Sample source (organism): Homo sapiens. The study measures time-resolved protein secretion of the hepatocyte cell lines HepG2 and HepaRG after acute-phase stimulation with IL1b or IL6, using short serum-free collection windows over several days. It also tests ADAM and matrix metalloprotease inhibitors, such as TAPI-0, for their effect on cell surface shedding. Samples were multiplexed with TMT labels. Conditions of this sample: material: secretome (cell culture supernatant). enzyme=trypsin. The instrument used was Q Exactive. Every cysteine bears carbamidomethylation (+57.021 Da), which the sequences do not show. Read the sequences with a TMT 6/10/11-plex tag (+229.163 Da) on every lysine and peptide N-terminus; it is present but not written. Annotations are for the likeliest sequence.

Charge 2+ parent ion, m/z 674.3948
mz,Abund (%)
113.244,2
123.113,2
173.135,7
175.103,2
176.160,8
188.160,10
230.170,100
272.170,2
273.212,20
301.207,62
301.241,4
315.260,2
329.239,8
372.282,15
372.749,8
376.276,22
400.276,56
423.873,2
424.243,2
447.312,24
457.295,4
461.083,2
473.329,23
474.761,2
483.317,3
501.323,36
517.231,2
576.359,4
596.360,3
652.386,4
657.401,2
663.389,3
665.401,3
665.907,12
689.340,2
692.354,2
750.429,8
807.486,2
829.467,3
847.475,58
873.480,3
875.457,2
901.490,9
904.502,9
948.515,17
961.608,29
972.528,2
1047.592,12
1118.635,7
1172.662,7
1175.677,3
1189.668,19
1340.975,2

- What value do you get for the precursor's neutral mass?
  The neutral mass is 1346.775 Da, from (m/z − 1.00728) × 2.

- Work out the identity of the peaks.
  230.170	intact tag
301.207	b1
847.475	y6
400.276	b2
501.323	b3
447.312	y2
473.329	a3
376.276	y1
273.212	a1
948.515	y7
372.282	a2
1047.592	y8
901.490	b7
750.429	y5
576.359	y3
483.317	b3-H2O
663.389	y4
829.467	y6-H2O
665.401	prec-H2O^2+
972.528	b8
474.761	y7^2+
424.243	y6^2+

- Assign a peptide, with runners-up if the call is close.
  AVTPSSEAK (99%)

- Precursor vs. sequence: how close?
  Computed m/z 674.3978, giving -4.5 ppm error.

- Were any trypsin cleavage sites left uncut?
  Missed sites: 0.

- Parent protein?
  Ataxin-2 (ATXN2, Q99700), residues 739 to 747.

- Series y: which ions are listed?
  y1, y2, y3, y4, y5, y6, y7 and y8.